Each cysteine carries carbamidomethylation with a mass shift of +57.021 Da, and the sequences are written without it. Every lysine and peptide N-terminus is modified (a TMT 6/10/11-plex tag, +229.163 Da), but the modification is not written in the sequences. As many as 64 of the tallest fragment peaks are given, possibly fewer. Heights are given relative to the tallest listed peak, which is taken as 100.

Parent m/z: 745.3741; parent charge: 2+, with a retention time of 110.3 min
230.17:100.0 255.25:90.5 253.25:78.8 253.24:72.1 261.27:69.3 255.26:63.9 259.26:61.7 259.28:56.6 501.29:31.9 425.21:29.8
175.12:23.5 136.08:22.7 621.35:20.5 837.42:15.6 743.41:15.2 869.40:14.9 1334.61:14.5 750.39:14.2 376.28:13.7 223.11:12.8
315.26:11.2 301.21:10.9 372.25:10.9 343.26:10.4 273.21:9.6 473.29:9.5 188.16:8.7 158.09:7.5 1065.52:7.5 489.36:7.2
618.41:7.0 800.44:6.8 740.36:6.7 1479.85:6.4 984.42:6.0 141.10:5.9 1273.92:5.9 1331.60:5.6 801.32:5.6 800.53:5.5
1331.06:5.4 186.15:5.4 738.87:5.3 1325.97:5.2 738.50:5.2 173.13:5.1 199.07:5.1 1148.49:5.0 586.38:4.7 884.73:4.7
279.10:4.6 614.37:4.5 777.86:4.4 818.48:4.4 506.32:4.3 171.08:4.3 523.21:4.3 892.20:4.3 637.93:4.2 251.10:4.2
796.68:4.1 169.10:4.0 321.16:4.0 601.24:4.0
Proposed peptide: LYDESIDSYR
Match confidence: secure
Modifications: only the fixed ones
Elemental formula: C63[13C]4H101N14[15N]O23
Calculated monoisotopic mass: 1488.7299 Da
Precursor error: +2.5 ppm
Intensity explained: 28%
Cleavages seen: 7 of 9
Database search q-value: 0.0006
Neutral mass: 1488.734 Da
Residues the ladder does not order: I6-D7, S8-Y9
Peak annotations:
mz,ion
136.08,Y immonium
158.09,y1-NH3
175.12,y1
230.17,intact tag
315.26,a1
321.16,y2-NH3
343.26,b1
425.21,y3
506.32,b2
523.21,y4-NH3
621.35,b3
740.36,y6
750.39,b4
837.42,b5
869.40,y7
984.42,y8
1065.52,b7
Another precursor seems to contribute: AAEIEQELK, charge 2, m/z 744.94; its peaks: b2 372.25, y1 376.28, y2 489.36, b3 501.29, b4 614.37, y3 618.41, b5 743.41

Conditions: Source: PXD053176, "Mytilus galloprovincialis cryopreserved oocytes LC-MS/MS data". The sample was sourced from Mytilus galloprovincialis. Sample details: material: oocytes; multiplexed conditions: seawater control, DMSO 1.5 M, ethylene glycol 1.5 M, each cryoprotectant with flash freezing or monitored slow freezing; fraction: 2. Enzyme: trypsin. Spectra were acquired on LTQ Orbitrap Elite.